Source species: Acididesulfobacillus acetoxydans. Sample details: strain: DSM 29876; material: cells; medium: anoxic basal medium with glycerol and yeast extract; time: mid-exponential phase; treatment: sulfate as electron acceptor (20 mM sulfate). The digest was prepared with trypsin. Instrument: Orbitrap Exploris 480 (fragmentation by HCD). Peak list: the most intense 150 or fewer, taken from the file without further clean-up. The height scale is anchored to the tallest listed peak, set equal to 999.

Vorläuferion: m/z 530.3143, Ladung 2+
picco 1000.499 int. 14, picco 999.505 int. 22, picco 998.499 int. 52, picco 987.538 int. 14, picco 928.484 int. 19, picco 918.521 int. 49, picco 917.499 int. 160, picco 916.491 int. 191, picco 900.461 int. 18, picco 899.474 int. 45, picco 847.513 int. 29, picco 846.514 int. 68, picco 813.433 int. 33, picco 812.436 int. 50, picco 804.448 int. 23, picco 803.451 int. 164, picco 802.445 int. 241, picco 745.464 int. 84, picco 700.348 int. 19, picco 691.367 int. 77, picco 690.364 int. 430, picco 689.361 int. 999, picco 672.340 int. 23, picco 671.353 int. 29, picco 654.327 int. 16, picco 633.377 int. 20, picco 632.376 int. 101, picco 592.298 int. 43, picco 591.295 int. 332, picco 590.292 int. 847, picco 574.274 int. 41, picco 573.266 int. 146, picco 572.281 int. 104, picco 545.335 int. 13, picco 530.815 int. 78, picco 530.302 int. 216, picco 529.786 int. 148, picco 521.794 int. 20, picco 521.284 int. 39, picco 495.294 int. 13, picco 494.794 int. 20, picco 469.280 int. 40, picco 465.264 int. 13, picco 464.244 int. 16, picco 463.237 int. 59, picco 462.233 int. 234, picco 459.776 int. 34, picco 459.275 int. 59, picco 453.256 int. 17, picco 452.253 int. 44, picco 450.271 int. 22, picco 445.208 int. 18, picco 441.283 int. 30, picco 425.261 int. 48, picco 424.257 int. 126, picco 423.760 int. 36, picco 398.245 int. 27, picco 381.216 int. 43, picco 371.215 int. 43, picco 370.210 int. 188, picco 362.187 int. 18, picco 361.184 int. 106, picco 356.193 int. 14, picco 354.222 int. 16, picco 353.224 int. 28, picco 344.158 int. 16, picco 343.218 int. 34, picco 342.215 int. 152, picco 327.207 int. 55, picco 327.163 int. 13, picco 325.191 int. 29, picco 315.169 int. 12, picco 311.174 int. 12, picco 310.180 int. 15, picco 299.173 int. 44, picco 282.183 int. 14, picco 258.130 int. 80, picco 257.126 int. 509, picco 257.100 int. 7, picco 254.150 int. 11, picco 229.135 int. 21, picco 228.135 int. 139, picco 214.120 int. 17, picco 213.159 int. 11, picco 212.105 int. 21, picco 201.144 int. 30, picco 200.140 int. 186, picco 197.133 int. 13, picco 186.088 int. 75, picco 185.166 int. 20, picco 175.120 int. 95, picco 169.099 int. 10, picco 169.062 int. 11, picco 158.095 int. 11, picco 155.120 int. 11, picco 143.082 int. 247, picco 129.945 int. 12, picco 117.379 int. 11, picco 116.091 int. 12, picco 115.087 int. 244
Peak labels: 143.082 b2; 115.087 a2; 632.376 y5; 175.120 y1; 745.464 y6; 846.514 y7; 459.275 y8^2+; 423.760 y7^2+; 459.776 y8^2+ iso1; 847.513 y7 iso1; 450.271 y8-H2O^2+; 521.794 precursor-NH3^2+; 633.377 y5 iso1; 494.794 y9^2+; 214.120 b3; 495.294 y9^2+ iso1; 545.335 y4; 315.169 b4; 116.091 a2 iso1; 158.095 y1-NH3
Assignment: AAATLSEKIR
Confidence: 0.99
Modified residues: none
Formula: C45H82N14O15
Theoretical neutral mass: 1058.6084 Da
Mass error: +5.3 ppm
Matched intensity: 14%
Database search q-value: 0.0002
Observed mass: 1058.614 Da
Probable second peptide in the scan: AANLVQTGER/2 at m/z 529.79, with 257.126 b3; 361.184 y3; 370.210 b4; 462.233 y4; 469.280 b5; 590.292 y5; 689.361 y6; 802.445 y7; 916.491 y8